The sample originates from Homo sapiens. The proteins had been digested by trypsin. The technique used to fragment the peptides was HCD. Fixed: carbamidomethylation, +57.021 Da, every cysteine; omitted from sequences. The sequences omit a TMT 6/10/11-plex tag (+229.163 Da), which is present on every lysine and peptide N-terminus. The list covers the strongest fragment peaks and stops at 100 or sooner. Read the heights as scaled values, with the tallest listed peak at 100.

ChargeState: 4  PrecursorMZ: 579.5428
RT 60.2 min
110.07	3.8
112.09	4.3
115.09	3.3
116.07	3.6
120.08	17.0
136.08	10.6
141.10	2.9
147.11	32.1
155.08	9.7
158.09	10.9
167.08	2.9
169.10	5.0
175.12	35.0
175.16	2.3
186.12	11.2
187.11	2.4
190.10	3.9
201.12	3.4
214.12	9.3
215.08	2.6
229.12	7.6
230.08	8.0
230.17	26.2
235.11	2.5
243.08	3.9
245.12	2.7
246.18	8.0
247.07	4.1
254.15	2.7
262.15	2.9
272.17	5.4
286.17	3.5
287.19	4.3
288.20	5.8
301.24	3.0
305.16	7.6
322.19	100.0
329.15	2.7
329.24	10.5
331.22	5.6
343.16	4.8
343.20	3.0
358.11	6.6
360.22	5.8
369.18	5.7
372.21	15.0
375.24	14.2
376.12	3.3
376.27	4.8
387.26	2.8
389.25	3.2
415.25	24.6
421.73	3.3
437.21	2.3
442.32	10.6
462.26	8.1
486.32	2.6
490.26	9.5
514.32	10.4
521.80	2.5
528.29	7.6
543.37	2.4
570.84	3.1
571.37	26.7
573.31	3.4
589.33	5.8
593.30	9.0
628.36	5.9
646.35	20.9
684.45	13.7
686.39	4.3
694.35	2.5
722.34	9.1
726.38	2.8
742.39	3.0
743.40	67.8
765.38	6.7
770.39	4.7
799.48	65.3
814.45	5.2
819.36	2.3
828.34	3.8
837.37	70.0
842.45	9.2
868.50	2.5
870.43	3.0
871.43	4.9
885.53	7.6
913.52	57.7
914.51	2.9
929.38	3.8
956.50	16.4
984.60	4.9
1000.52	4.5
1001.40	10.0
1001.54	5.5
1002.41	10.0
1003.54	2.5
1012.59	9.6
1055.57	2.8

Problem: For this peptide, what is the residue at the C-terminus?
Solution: R, arginine.

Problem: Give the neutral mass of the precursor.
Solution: First m/z − 1.00728, then × 4: 2314.142 Da.

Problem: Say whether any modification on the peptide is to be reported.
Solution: None to report.

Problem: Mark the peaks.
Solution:
175.12,y1 +R
262.15,y2 +S
375.24,y3 +L
490.26,y4 +D
589.33,y5 +V
646.35,y6 +G
372.21,y7++ +P
814.45,y8 +A
287.19,b1 +G
415.25,b2 +Q
514.32,b3 +V
628.36,b5 +GG
743.40,b6 +D
842.45,b7 +V
956.50,b8 +N
1055.57,b9 +V
158.09,y1-NH3
245.12,y2-NH3
726.38,y7-NH3
387.26,a2
486.32,a3
214.12,internal VGG
230.08,internal GGD
254.15,internal PGV
329.15,internal DVN
343.16,internal NVE
358.11,internal EMD-H2O
369.18,internal PGVD
376.12,internal EMD
112.09,Imm-R-NH3
230.17,cleaved tag

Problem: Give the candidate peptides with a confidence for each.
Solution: GQVGGDVNVEMDAAPGVDLSR (confident, 99%)

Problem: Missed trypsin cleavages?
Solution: Missed cleavages: none.

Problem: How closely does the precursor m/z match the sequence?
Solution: Compared with the calculated m/z (579.5429), the error amounts to -0.2 ppm.

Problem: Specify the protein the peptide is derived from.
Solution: Keratin, type I cytoskeletal 14 (KRT14, P02533), residues 262 to 282.